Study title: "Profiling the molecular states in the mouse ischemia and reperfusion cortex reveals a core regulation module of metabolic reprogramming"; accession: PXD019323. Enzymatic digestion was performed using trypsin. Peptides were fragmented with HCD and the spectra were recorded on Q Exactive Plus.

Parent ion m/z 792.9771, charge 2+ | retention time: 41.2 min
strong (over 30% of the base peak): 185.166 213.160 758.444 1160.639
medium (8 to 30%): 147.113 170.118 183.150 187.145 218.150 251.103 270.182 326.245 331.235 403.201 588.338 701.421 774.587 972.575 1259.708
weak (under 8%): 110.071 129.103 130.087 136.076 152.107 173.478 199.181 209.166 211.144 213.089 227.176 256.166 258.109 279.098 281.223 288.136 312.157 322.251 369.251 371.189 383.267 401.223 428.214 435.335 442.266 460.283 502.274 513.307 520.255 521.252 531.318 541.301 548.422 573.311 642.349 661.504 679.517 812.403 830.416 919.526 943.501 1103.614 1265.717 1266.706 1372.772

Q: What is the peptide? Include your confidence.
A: VLIVGMK(hib)GLGAEIAK
Confidence: fairly high

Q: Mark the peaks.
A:
y1-18 129.103
y1-17 130.087
y1 147.113
a2 185.166
int LI-28 199.181
b2 213.160
y2 218.150
int LI 227.176
int GAE 258.109
int IVG 270.182
int VGM 288.136
b3 326.245
y3 331.235
int LIVG 383.267
int IVGM 401.223
int GMK(hib) 403.201
y4-18 442.266
y4 460.283
int VGMK(hib) 502.274
y5-18 513.307
y5 531.318
y6 588.338
y7 701.421
y8 758.444
y9 972.575
y10 1103.614
y11 1160.639
y12 1259.708

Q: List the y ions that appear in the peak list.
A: y1, y2, y3, y4, y5, y6, y7, y8, y9, y10, y11 and y12.

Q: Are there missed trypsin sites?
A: Zero missed sites.